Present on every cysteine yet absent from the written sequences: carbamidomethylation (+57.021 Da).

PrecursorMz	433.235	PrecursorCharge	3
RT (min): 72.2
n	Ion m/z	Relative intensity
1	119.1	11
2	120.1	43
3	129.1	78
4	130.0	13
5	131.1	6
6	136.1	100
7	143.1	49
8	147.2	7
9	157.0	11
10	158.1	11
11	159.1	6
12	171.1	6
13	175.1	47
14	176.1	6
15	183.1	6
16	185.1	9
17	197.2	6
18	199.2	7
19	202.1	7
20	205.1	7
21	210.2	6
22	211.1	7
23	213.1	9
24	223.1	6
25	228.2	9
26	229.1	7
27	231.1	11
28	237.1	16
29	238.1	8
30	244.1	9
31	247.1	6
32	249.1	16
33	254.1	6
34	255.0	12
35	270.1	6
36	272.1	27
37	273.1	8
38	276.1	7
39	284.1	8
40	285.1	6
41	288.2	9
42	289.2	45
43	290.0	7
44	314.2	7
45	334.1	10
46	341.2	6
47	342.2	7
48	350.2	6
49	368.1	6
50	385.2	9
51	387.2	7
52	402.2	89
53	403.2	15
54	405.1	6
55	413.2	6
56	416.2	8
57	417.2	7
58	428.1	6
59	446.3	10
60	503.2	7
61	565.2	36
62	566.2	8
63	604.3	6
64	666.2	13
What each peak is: 120.1 [imm F]; 136.1 [imm Y]; 143.1 [a2]; 157.0 [y1-H2O]; 171.1 [b2]; 175.1 [y1]; 272.1 [y2-NH3]; 289.2 [y2]; 334.1 [y5++]; 385.2 [y3-NH3]; 402.2 [y3]; 403.2 [y3 iso1]; 446.3 [b4]; 503.2 [b5]; 565.2 [y4]; 566.2 [y4 iso1]; 666.2 [y5]
Peptide matches:
1) GLKFGETYINR - 99%
Elemental formula: C59H92N16O17 | Matched intensity: 55% | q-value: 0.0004 | Protein: Lactaldehyde dehydrogenase (aldA, P25553) | Protein's organism: Escherichia coli | Stretches of unproven order: G1-L2, K3-F4

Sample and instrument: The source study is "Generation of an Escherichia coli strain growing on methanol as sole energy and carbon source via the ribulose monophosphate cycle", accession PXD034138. Biological source: Escherichia coli. The sample: material: cells. Protease: trypsin. The mass spectrometer used for acquisition was Orbitrap Fusion Lumos. MS2 resolution: low (0.5 m/z tolerance).